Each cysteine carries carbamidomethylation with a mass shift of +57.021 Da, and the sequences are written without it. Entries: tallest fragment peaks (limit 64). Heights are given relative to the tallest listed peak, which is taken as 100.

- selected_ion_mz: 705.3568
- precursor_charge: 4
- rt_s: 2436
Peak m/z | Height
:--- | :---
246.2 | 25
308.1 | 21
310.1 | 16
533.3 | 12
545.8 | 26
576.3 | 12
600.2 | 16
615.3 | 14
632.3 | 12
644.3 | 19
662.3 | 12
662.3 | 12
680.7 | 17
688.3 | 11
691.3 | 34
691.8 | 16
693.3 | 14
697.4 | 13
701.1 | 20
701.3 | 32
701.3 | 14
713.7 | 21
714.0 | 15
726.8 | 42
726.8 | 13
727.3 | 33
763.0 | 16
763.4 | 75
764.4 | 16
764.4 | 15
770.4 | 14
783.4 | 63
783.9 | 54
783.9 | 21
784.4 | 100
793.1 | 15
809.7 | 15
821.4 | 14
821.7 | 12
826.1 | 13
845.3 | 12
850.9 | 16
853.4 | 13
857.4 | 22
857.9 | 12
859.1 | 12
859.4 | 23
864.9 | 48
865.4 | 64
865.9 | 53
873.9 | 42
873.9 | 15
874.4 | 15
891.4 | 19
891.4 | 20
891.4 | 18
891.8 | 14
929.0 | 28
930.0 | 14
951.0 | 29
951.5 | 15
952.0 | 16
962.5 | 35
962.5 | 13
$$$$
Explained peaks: y2 +VK 246.2 | y5 +TGE 533.3 | y6 +E 662.3 | y7 +T 763.4 | y8 +Q 891.4 | y9 +A 962.5 | y14^2+ 784.4 | b6 874.4 | b10^2+ 691.3 | b11^2+ +A 726.8 | b12^2+ +I 783.4 | b13^2+ +Y 865.4 | b14^2+ +K 929.0 | y6-H2O 644.3 | b6-NH3 857.4 | parent-H2O^4+ 701.1 | y7 iso1 764.4
Best hit: WRDRFLFCAEAIYKAQTETGEVK
Confidence: 99%
Could also be: none close
Mods: only the fixed ones; Share of listed intensity explained: 40%; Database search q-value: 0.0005

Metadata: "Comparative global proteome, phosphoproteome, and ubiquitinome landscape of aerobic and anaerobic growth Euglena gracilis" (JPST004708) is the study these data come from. Sample species: Euglena gracilis. Euglena gracilis cells were grown aerobically in nitrogen-free medium and then shifted to sealed, dark, non-shaken anaerobic incubation for 2 days, to study metabolic adaptation to anoxia. Global proteome, phosphoproteome and ubiquitome were profiled with three biological replicates per condition; these runs are the ubiquitinome (K-GG enriched) set. Experimental condition: strain: NIES-48; material: cells; treatment: anaerobic (sealed, dark, no shaking, 2 days); medium: nitrogen-free modified Cramer-Myers medium pH 3.5; extract: K-epsilon-GG ubiquitin remnant peptide enrichment; method: timsTOF HT, 60 min gradient, DDA. Cleavage enzyme: trypsin. Fragment m/z values are accurate only to about 0.5.